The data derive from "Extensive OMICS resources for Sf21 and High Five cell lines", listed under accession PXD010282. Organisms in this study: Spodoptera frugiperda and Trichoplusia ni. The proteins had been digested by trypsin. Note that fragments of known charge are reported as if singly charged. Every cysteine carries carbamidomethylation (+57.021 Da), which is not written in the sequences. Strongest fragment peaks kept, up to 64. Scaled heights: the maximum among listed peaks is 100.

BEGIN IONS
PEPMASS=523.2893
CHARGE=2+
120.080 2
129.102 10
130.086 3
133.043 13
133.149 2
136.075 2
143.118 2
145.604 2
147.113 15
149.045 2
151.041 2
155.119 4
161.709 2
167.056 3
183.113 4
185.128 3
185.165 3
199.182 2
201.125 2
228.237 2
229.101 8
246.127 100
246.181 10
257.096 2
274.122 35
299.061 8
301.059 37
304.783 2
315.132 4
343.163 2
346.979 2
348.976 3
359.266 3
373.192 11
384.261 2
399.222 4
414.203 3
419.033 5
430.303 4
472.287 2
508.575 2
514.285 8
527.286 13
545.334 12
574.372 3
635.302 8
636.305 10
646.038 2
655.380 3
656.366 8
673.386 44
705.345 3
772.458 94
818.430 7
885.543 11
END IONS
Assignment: CLVQDALVK, probability 99%
Chemical formula: C45H80N12O14S
Error: +0.3 ppm
Share of listed intensity explained: 72%
Bond coverage: 8 of 8
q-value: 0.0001
Neutral mass: 1044.564 Da
Stretches of unproven order: none
Assignments: y(1) = 147.113 | y(2) = 246.181 | y(3) = 359.266 | y(4) = 430.303 | y(5) = 545.334 | y(6) = 673.386 | y(7) = 772.458 | y(8) = 885.543 | b(2) = 274.122 | b(3) = 373.192 | y(1)-H2O = 129.102 | y(1)-NH3 = 130.086 | y(6)-H2O = 655.380 | y(6)-NH3 = 656.366 | a(1) = 133.043 | a(2) = 246.127 | precursor-H2O²⁺ = 514.285 | AL internal = 185.128 | QDA internal = 315.132 | VQD internal = 343.163 | DALV internal = 399.222 | VQDA internal = 414.203